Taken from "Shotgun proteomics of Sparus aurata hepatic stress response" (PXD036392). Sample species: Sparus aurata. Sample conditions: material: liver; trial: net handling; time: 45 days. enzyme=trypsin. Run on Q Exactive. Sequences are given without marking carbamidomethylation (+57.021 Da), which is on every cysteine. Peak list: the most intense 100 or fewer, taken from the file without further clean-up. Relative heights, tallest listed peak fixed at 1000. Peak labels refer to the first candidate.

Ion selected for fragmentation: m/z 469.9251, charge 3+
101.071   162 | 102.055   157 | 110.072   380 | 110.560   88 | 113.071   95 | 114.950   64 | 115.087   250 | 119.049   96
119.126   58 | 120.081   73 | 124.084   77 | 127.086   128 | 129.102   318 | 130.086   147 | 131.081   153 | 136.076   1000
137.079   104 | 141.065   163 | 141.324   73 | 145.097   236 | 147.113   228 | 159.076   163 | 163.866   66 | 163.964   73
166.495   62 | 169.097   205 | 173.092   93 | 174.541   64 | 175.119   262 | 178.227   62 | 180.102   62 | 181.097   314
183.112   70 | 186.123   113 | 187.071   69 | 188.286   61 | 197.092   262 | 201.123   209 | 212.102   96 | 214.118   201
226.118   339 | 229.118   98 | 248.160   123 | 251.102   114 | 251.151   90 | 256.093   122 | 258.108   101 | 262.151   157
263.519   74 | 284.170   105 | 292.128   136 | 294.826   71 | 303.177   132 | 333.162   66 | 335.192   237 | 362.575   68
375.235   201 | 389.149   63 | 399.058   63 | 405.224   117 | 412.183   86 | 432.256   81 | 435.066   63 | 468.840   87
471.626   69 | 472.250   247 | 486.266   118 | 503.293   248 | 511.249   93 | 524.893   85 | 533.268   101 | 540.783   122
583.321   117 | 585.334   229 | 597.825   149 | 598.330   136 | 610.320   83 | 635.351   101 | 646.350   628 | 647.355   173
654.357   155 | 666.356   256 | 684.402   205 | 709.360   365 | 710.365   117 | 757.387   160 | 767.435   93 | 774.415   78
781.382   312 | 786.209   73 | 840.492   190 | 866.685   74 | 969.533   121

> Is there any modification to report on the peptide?
No modifications to list.

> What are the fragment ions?
101.07	imm Q
102.06	imm E
110.07	imm H
129.10	y1-18
130.09	y1-17
147.11	y1
186.12	a2
197.09	b2-17
214.12	b2
248.16	y2
335.19	y3
412.18	int PQEG
472.25	y4
511.25	int PQEGV
540.78	y10-17(2+)
585.33	y5
597.83	y11(2+)
598.33	y11(2+) iso1
610.32	int PQEGVV
684.40	y6
840.49	y8
969.53	y9

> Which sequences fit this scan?
VNPQEGVVLHSTK
Certainty: firm, 99%
Probable second peptide in the scan: GTDYQLSR [z=2] - b2 159.08, y1 175.12, y2 262.15, y3 375.24, y4 503.29, y5 666.36, y6 781.38